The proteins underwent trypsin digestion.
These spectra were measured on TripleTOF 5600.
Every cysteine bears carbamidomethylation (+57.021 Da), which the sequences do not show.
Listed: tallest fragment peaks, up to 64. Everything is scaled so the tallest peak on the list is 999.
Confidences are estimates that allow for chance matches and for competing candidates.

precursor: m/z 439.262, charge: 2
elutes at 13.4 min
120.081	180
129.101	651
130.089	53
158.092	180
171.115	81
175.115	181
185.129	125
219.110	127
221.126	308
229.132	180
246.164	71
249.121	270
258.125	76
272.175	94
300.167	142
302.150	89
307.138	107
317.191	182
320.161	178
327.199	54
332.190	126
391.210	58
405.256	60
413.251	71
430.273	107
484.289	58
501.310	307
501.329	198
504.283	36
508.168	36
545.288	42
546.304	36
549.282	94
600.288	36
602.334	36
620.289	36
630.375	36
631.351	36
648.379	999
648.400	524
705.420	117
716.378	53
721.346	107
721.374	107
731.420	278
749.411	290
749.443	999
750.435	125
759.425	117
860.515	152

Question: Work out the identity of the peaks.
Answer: 175.115: y1 +R | 317.191: y3 +AA | 430.273: y4 +I | 501.310: y5 +A | 648.379: y6 +F | 158.092: y1-NH3 | 229.132: y2-NH3 | 300.167: y3-NH3 | 413.251: y4-NH3 | 484.289: y5-NH3 | 631.351: y6-NH3 | 731.420: y7-H2O | 185.129: int AI | 219.110: int FA | 221.126: int TF-CO | 249.121: int TF | 302.150: int TFA-H2O | 320.161: int TFA | 327.199: int AIAA | 332.190: int FAI | 120.081: imm F

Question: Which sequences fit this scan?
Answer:
1) KTFAIAAR, probability 90%

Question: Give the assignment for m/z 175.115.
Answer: For m/z 175.115, the assignment is y1: the last residue (R), charge 1+.